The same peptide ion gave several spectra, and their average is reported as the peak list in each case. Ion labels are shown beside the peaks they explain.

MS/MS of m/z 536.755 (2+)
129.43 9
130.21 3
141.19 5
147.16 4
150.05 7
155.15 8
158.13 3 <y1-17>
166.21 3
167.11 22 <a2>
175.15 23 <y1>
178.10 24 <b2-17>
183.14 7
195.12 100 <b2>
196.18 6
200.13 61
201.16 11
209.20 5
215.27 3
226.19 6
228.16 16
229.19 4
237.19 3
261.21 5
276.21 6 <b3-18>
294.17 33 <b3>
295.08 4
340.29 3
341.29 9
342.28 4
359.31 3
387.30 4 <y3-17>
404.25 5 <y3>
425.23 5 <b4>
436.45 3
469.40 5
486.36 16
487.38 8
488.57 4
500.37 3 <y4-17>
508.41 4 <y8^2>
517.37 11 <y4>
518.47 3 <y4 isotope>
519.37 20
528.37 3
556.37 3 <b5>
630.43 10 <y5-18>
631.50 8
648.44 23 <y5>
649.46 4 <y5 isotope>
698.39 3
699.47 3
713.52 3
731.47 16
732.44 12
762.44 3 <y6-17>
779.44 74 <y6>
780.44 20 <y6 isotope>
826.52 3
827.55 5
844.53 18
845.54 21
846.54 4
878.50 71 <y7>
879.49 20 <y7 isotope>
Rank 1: GHVMMLNDR (prob. 99%)
Modifications: none
Bond coverage: 7 of 8
Order taken from the database: N7-D8

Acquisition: Organism: Zea mays. MS/MS fragmentation: HCD. The fragment scans are low resolution (about ±0.5 m/z).